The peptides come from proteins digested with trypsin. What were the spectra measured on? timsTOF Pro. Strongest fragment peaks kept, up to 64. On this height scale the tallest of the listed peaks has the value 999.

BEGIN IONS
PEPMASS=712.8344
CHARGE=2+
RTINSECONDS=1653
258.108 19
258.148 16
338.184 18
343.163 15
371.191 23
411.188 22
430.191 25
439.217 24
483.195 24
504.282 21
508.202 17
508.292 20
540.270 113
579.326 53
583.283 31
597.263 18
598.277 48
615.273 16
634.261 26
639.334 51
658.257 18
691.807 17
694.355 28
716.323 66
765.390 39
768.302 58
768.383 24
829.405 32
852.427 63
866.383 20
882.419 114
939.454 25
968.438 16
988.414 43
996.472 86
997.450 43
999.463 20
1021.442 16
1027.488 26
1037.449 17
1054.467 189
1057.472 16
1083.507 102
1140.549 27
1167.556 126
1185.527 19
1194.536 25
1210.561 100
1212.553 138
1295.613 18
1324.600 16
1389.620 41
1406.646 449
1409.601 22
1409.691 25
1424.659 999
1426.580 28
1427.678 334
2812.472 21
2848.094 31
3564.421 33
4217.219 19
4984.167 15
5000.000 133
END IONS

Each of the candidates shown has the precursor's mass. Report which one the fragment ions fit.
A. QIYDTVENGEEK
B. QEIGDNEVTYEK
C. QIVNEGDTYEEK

Option B.

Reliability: 0.99
Peak labels: {"parent": 1424.659, "y9": 1054.467, "y10": 1167.556, "y7": 882.419, "y4": 540.270, "b7-H2O": 768.302, "y5": 639.334, "y8": 997.450, "y3": 439.217, "y6": 768.383, "b3": 371.191, "b4-NH3": 411.188, "b2": 258.108, "y9-NH3": 1037.449, "y2-H2O": 258.148, "b9-H2O": 968.438}